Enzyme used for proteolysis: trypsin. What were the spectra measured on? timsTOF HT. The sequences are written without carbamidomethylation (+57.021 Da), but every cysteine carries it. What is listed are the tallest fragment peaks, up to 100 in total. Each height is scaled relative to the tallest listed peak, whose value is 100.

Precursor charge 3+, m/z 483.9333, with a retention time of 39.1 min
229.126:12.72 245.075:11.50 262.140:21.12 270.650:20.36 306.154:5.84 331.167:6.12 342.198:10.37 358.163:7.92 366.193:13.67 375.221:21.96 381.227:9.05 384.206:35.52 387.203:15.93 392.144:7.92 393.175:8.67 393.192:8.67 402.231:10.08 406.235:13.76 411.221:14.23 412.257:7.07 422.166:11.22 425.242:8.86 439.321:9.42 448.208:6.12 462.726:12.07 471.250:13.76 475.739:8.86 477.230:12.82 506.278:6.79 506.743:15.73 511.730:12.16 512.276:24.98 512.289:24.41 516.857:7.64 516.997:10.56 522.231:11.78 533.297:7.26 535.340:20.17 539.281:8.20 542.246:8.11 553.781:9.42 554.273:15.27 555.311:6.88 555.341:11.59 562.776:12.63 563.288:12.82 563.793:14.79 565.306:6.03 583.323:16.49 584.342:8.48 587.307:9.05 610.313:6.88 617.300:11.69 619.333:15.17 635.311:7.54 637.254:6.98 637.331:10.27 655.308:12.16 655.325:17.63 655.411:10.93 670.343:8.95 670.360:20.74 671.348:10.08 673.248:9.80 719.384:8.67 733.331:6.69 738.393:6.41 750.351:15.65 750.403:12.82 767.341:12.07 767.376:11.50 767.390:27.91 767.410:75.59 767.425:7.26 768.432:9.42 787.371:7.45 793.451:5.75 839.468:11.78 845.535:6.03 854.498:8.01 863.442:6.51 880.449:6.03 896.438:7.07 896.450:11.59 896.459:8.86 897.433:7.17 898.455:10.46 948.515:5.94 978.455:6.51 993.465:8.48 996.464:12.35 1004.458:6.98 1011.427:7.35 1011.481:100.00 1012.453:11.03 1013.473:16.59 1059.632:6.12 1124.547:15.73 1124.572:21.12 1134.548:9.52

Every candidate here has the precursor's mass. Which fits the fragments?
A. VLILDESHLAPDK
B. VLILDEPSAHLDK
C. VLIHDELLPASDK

Answer: B
Matched b and y fragment ions: 9 for A, 13 for B and 4 for C.

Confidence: 99%
Fragment assignments: 262.140: y2 | 358.163: int. LDE | 375.221: y3 | 384.206: y7^2 | 393.192: int. PSAH | 439.321: b4 | 512.289: y4 | 553.781: y10-H2O^2 | 554.273: y10-NH3^2 | 562.776: y10^2 | 565.306: y5-H2O | 583.323: y5 | 610.313: y11-H2O^2 | 619.333: y11^2 | 670.360: y6 | 767.410: y7 | 896.450: y8 | 993.465: y9-H2O | 1011.481: y9 | 1124.547: y10